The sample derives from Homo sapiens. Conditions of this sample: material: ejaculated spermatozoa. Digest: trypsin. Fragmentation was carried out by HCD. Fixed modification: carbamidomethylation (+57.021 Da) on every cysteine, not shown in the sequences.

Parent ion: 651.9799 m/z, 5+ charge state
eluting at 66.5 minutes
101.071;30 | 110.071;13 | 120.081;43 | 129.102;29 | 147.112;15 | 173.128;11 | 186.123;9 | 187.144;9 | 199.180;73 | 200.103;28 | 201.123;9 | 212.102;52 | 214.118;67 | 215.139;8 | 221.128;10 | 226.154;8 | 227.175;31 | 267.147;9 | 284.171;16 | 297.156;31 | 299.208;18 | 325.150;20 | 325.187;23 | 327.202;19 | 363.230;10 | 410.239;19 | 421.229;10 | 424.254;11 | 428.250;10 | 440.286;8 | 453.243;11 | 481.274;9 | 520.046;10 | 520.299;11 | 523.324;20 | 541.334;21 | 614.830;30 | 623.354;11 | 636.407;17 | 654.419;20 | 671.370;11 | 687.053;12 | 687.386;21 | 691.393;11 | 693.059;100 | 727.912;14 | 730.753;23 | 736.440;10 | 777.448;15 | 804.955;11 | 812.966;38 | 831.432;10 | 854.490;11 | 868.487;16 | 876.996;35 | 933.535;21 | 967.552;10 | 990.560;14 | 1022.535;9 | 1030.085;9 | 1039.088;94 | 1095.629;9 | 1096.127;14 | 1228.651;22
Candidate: LLGGVTIAQGGVLPNIQAVLLPKKTESHHHK
Posterior probability: 0.99
Formula: C147H247N43O40 | Calculated monoisotopic mass: 3254.8615 Da | Error: +0.5 ppm | Matched intensity: 78% | Observed mass: 3254.863 Da
Fragment assignments:
- 147.112: y1+
- 284.171: y2+
- 421.229: y3+
- 1228.651: y10+
- 614.830: y10++
- 671.370: y11++
- 727.912: y12++
- 777.448: y13++
- 812.966: y14++
- 876.996: y15++
- 933.535: y16++
- 990.560: y17++
- 1039.088: y18++
- 693.059: y18+++
- 1095.629: y19++
- 730.753: y19+++
- 227.175: b2+
- 440.286: b5+
- 541.334: b6+
- 654.419: b7+
- 967.552: b11+
- 129.102: y1-H2O+
- 267.147: y2-NH3+
- 868.487: y15-NH3++
- 1030.085: y18-H2O++
- 523.324: b6-H2O+
- 636.407: b7-H2O+
- 199.180: a2+
- 173.128: int(VT-CO)
- 187.144: int(TI-CO)
- 200.103: int(AQ)
- 201.123: int(VT)
- 212.102: int(PN)
- 214.118: int(GGV)
- 215.139: int(TI)
- 226.154: int(PK)
- 325.187: int(LPN)
- 327.202: int(LGGV)
- 424.254: int(VLPN)
- 453.243: int(PNIQ)
- 623.354: int(PNIQAV)
- 101.071: Imm-Q
- 110.071: Imm-H
- 1096.127: y19++ 13C